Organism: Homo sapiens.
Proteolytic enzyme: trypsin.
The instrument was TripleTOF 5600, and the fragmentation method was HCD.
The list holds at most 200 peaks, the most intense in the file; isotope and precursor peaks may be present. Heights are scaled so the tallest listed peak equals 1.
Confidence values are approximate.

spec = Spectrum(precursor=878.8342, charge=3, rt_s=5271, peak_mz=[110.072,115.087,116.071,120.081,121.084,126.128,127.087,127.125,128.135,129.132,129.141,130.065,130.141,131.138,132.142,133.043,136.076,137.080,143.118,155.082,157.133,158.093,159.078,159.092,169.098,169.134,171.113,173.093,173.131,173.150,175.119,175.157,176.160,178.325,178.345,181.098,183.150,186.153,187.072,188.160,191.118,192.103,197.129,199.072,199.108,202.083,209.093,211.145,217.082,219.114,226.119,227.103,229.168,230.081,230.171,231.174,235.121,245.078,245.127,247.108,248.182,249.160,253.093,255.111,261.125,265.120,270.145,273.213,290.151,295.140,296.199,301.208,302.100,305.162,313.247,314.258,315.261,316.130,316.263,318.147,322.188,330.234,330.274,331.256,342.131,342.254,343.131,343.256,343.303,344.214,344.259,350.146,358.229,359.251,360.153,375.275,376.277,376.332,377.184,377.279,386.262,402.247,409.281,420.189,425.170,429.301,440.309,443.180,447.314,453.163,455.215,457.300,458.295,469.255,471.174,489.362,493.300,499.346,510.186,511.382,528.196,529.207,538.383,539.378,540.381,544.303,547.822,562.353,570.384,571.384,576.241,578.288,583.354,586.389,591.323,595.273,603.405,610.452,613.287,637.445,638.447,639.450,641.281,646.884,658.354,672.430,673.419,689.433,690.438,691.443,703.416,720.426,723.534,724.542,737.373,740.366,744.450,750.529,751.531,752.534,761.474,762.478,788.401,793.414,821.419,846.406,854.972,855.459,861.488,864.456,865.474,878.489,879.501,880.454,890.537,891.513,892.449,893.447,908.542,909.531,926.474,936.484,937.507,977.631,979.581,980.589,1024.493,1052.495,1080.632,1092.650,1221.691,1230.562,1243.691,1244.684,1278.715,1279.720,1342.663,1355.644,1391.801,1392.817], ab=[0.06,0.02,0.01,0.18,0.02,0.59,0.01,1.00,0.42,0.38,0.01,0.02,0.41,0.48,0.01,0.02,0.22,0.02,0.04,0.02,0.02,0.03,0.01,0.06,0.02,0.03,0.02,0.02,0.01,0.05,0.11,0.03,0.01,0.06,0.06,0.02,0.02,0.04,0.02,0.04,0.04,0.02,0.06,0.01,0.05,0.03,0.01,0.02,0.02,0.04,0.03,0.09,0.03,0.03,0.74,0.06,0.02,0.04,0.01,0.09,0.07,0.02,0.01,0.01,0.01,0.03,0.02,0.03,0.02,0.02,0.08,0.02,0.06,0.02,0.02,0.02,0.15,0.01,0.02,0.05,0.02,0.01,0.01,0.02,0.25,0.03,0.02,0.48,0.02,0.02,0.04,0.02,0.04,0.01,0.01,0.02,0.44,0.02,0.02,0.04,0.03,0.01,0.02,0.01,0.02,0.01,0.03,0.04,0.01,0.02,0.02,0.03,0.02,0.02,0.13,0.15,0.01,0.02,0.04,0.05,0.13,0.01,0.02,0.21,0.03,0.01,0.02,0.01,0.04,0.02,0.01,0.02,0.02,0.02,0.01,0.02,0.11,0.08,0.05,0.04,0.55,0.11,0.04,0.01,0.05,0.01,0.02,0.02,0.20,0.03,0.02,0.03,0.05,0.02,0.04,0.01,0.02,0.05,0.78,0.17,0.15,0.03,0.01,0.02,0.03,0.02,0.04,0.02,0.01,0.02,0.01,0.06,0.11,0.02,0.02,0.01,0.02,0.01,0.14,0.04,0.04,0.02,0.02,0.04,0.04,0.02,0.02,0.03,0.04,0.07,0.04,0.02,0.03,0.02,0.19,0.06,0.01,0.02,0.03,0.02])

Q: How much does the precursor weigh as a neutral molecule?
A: 2633.481 Da, i.e. (m/z − 1.00728) × 3.

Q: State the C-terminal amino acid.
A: Lysine (K)

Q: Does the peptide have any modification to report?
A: Yes. Present: a TMT 6/10/11-plex tag on the N-terminus and a TMT 6/10/11-plex tag on K20.

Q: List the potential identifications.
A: (+229.16)-IPVVLPEDEGIYTAFASNIK(+229.16)
Reliability: 99%
Lower-ranked matches: -

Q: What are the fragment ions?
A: 120.081 [imm F]; 121.084 [imm F+i]; 126.128 [reporter ion]; 127.125 [reporter ion]; 128.135 [reporter ion]; 129.132 [reporter ion]; 129.141 [reporter ion]; 130.141 [reporter ion]; 131.138 [reporter ion]; 132.142 [reporter ion+i]; 136.076 [imm Y]; 137.080 [imm Y+i]; 143.118 [int. GI-CO]; 155.082 [int. TA-H2O]; 159.078 [int. AS]; 169.134 [int. PV-CO]; 171.113 [int. GI]; 173.093 [int. TA]; 183.150 [int. LP-CO]; 187.072 [int. EG]; 191.118 [int. AF-CO]; 197.129 [int. PV]; 199.108 [int. PE-CO]; 202.083 [int. SN]; 209.093 [int. PE-H2O]; 211.145 [int. LP]; 217.082 [int. ED-CO]; 219.114 [int. AF]; 227.103 [int. PE]; 230.171 [intact tag]; 231.174 [intact tag+i]; 245.078 [int. ED]; 247.108 [int. YT-H2O]; 265.120 [int. YT]; 290.151 [int. AFA]; 296.199 [int. PVV]; 302.100 [int. DEG]; 315.261 [a1]; 316.263 [a1+i]; 342.131 [int. PED]; 343.131 [int. PED+i]; 343.256 [b1]; 344.259 [b1+i]; 359.251 [y1-NH3]; 376.277 [y1]; 377.184 [int. AFAS]; 377.279 [y1+i]; 409.281 [int. PVVL]; 420.189 [int. FASN]; 440.309 [b2]; 455.215 [int. LPED]; 471.174 [int. PEDE]; 489.362 [y2]; 511.382 [a3]; 528.196 [int. PEDEG]; 539.378 [b3]; 540.381 [b3+i]; 603.405 [y3]; 610.452 [a4]; 638.447 [b4]; 639.450 [b4+i]; 641.281 [int. PEDEGI]; 672.430 [y4-H2O]; 690.438 [y4]; 691.443 [y4+i]; 723.534 [a5]; 724.542 [a5+i]; 744.450 [y5-NH3]; 751.531 [b5]; 752.534 [b5+i]; 761.474 [y5]; 762.478 [y5+i]; 890.537 [y6-H2O]; 891.513 [y6-NH3]; 908.542 [y6]; 977.631 [b7]; 979.581 [y7]; 980.589 [y7+i]; 1080.632 [y8]; 1092.650 [b8]; 1221.691 [b9]; 1243.691 [y9]; 1244.684 [y9+i]; 1278.715 [b10]; 1279.720 [b10+i]; 1391.801 [b11]

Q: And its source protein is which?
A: Titin (TTN, Q8WZ42), residues 1351 to 1370.